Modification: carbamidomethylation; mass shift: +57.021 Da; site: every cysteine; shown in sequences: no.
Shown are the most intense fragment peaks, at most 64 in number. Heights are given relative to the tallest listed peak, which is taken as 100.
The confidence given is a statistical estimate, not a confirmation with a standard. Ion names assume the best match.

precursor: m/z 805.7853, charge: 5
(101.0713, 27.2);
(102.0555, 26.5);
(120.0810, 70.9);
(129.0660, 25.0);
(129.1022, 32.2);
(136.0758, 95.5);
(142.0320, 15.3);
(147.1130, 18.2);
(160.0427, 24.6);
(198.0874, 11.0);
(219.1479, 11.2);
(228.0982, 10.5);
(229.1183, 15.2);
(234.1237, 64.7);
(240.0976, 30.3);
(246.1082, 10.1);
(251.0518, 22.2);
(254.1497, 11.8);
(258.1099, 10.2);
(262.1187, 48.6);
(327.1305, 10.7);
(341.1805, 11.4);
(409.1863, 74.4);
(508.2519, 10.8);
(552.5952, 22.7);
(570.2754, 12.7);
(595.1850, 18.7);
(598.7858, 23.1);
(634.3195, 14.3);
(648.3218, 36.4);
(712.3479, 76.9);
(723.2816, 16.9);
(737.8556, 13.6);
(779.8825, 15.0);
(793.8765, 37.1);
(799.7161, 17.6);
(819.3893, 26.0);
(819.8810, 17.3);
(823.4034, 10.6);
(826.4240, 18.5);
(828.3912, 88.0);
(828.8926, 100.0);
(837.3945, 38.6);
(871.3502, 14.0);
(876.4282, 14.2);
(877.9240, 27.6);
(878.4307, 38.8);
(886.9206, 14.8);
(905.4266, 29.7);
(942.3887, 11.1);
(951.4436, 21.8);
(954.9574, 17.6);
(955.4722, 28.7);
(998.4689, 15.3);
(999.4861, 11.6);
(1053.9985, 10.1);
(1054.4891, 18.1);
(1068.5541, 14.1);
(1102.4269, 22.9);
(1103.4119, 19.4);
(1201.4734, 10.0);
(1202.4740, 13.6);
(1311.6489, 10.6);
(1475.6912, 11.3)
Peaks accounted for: y_1 at 147.1130, y_7 at 826.4240, y_8 at 955.4722, y_9 at 1068.5541, y_11 at 1311.6489, y_12^2+ at 737.8556, y_13^2+ at 819.3893, y_16^2+ at 954.9574, y_17^2+ at 998.4689, b_8 at 905.4266, b_10^2+ at 570.2754, b_11^2+ at 598.7858, b_12^2+ at 648.3218, b_13^2+ at 712.3479, b_14^2+ at 793.8765, b_15^2+ at 837.3945, b_16^2+ at 886.9206, b_17^2+ at 951.4436, y_1-18 at 129.1022, y_18-17^2+ at 1053.9985, b_15-18^2+ at 828.3912, b_15-17^2+ at 828.8926, b_16-18^2+ at 877.9240, b_16-17^2+ at 878.4307, SGT-18 internal at 228.0982, VE internal at 229.1183, EQ-18 internal at 240.0976, SGT internal at 246.1082, EQ internal at 258.1099, YY internal at 327.1305, Q immonium at 101.0713, E immonium at 102.0555, F immonium at 120.0810, Y immonium at 136.0758
Leading candidate: ASRPFSMQPHGVQYSVEQSGTLYYNELEESYTAKK
Conf.: 99%
PTMs: none; Calculated mass: 4023.8949 Da; Cleavages seen: 18 of 34; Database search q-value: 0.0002; From protein: ferroxidase (cp, A0A1S3KL83); Location: 511-545; Taxon: Salmo salar; Neutral mass: 4023.890 Da

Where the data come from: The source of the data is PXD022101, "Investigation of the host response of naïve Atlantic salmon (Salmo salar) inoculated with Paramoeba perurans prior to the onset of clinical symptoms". Sample source (organism): Salmo salar. Sample conditions: material: blood serum. Cleaved with trypsin. Acquired on Q Exactive with HCD.